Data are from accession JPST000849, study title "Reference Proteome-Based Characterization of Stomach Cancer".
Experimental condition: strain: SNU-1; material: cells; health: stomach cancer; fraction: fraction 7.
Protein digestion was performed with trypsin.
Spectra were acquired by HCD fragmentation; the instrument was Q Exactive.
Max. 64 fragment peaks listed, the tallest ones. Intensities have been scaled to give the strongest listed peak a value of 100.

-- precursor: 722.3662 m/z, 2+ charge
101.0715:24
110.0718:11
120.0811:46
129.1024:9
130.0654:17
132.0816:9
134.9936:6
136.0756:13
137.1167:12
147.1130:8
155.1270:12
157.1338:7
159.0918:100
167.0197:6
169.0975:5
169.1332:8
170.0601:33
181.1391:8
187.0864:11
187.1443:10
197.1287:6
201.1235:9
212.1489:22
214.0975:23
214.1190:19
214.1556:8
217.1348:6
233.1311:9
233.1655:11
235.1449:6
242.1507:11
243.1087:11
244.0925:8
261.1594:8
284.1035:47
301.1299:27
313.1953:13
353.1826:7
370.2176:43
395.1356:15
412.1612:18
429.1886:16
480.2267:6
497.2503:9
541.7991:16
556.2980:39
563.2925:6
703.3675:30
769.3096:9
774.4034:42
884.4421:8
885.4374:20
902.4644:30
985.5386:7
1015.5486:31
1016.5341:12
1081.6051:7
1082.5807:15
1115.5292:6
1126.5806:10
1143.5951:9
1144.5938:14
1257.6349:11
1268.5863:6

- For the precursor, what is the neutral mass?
  1442.718 Da, calculated as (m/z − 1.00728) × 2.

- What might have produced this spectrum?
  WNQLQAFWGTGK[Label:13C(6)15N(2)]
Match confidence: 99%

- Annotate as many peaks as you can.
  101.0715 = imm Q; 120.0811 = imm F; 137.1167 = y1-H2O; 155.1270 = y1; 159.0918 = imm W; 212.1489 = y2; 214.1556 = internal QL-CO; 242.1507 = internal QL; 243.1087 = internal NQ; 284.1035 = b2-NH3; 301.1299 = b2; 313.1953 = y3; 370.2176 = y4; 412.1612 = b3-NH3; 429.1886 = b3; 556.2980 = y5; 703.3675 = y6; 774.4034 = y7; 885.4374 = y8-NH3; 902.4644 = y8; 1015.5486 = y9; 1126.5806 = y10-NH3; 1143.5951 = y10

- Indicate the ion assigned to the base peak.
  The annotation at m/z 159.0918 is imm W, which stands for the immonium ion of tryptophan.